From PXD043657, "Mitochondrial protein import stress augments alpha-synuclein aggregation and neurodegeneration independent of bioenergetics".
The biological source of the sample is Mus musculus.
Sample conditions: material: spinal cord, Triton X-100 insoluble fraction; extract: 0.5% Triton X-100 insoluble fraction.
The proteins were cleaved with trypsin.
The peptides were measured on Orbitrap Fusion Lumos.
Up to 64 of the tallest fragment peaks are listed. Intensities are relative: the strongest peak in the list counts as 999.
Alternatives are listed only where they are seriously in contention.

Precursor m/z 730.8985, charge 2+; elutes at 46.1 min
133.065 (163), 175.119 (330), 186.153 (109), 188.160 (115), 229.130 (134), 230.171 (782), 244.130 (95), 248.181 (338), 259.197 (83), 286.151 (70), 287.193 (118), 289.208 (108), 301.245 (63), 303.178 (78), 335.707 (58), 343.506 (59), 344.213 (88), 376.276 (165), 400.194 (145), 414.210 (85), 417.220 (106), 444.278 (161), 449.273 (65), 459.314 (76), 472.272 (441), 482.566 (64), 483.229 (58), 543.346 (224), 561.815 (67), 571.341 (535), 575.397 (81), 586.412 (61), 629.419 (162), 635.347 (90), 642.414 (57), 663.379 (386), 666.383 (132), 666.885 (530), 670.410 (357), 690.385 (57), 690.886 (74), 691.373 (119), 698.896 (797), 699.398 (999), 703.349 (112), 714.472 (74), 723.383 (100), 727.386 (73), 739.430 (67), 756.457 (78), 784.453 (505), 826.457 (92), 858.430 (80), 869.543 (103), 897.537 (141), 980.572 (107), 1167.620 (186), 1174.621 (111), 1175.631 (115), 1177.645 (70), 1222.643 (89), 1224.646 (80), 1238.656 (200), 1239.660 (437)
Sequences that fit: {"(tmt)-GGQVVNLM(ox)NQR": 0.99}
Formula: C57[13C]4H106N19[15N]O19S; Calculated mass: 1459.7768 Da; Precursor error: +3.8 ppm; Intensity explained: 55%; Protein's organism: Mus musculus; Neutral mass: 1459.782 Da; Residues the ladder does not order: none
Peak annotations: parent-64^2+i at 699.398, parent-64^2 at 698.896, intact tag at 230.171, b4 at 571.341, b6 at 784.453, b3 at 472.272, b5 at 670.410, y1 at 175.119, a4 at 543.346, a3 at 444.278, y3-17 at 400.194, b7 at 897.537, b1 at 287.193, b8-64 at 980.572, y3 at 417.220, a7 at 869.543, y7-64 at 826.457, b2 at 344.213, a1 at 259.197, y2 at 303.178, a6 at 756.457, y6-64 at 727.386, y2-17 at 286.151, a5 at 642.414